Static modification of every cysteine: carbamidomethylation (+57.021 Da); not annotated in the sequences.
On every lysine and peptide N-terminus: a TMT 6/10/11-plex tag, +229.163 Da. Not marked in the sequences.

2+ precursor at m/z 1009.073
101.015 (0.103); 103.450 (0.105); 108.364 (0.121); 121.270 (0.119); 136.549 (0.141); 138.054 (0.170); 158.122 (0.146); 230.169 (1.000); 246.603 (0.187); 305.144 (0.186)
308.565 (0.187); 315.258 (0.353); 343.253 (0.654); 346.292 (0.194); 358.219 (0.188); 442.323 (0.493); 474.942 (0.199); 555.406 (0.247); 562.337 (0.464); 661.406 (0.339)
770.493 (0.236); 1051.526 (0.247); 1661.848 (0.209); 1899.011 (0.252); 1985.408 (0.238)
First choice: IVLTNPVCTEVGEK [high]
Molecular formula: C83[13C]8H155N19[15N]2O27S
Matched intensity: 60%
Bonds covered: 7 of 13
Observed mass: 2016.131 Da
Order not shown by the fragments: T4-N5, P6-V7, C8-E10, G12-K14
Interpreted peaks:
230.169: whole tag
315.258: a1
343.253: b1
442.323: b2
555.406: b3
562.337: y3
661.406: y4
770.493: b5
1051.526: y7

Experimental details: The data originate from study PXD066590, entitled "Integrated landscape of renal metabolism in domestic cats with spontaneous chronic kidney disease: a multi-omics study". Biological source: Felis catus. Conditions of this sample: material: kidney cortex. Proteins were subjected to digestion with trypsin. Data were collected on Orbitrap Fusion Lumos.